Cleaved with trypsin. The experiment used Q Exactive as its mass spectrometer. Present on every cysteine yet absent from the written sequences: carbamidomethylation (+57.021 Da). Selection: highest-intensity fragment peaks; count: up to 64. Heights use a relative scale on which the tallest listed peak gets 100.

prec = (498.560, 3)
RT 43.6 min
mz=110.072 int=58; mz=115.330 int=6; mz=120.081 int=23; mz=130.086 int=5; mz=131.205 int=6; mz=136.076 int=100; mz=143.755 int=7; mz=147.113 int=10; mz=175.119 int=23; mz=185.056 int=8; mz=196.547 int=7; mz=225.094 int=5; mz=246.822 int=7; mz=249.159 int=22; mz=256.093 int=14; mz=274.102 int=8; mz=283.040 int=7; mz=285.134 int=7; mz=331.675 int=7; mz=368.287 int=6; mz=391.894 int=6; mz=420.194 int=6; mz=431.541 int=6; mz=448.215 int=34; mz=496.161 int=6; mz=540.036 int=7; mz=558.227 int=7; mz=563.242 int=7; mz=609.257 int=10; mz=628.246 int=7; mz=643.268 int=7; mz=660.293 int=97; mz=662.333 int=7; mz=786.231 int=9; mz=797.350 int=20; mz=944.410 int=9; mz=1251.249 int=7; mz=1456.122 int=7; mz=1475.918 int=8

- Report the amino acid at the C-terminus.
  Arginine, i.e. R.

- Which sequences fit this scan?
  LYDSAFHPDTGDR (99%)

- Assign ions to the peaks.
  {"y1": 175.119, "y4": 448.215, "y5": 563.242, "y6": 660.293, "y7": 797.350, "y8": 944.410, "y11++": 609.257, "y6-NH3": 643.268, "a2": 249.159, "internal-DSA-H2O": 256.093, "internal-DSA": 274.102, "internal-FH": 285.134, "immonium H": 110.072, "immonium F": 120.081, "immonium Y": 136.076}

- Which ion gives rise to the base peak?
  m/z 136.076 represents immonium Y, namely the immonium ion of tyrosine.

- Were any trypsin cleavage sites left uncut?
  No, none.

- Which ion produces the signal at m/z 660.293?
  Ion: y6. m/z: 660.293. Corresponds to the last 6 residues (PDTGDR), charge 1+.

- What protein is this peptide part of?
  Sidoreflexin (SFXN2, A0A671X6B9), residues 71 to 83.